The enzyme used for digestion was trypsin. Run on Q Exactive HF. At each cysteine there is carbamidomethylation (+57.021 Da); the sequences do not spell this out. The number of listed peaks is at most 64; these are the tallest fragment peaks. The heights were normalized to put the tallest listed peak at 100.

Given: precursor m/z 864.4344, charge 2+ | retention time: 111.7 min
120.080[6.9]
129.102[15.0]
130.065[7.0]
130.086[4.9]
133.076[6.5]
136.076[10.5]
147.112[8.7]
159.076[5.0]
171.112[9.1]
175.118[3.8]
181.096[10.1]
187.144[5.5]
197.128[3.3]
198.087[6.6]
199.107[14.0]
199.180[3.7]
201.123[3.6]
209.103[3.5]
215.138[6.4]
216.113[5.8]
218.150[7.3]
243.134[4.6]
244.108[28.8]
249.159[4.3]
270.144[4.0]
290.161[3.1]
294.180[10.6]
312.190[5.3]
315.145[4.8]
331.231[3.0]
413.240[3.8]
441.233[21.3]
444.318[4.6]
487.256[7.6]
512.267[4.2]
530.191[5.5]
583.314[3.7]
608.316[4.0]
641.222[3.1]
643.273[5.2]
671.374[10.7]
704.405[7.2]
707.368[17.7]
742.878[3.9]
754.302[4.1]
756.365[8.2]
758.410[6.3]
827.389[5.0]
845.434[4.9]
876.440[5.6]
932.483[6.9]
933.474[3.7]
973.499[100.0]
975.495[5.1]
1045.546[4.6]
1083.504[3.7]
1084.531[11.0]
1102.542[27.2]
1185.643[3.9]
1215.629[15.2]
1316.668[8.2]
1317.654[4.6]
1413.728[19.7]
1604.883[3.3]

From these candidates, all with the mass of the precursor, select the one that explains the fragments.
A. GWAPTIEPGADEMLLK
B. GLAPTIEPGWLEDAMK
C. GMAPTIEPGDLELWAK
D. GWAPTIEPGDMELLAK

Candidate D. Totals of matched b and y ions: 13 for A, 2 for B, 2 for C and 17 for D.

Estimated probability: 99%
Identified fragments:
mz,ion
973.50,y9
244.11,b2
1102.54,y10
441.23,internal PTIE
1413.73,y13
707.37,y13(2+)
1215.63,y11
129.10,y1-H2O
199.11,internal PT
1084.53,y10-H2O
294.18,internal PTI-H2O
181.10,internal PT-H2O
171.11,internal PT-CO
147.11,y1
1316.67,y12
487.26,y9(2+)
218.15,y2
704.41,y6
215.14,internal TI
216.11,a2
876.44,y8
530.19,internal PGDME
187.14,internal TI-CO
312.19,internal PTI
643.27,internal PGDMEL
130.09,y1-NH3
315.15,b3
444.32,y4
243.13,internal IE
270.14,internal APT
608.32,y11(2+)
742.88,y14(2+)
201.12,y2-NH3
197.13,internal TI-H2O
331.23,y3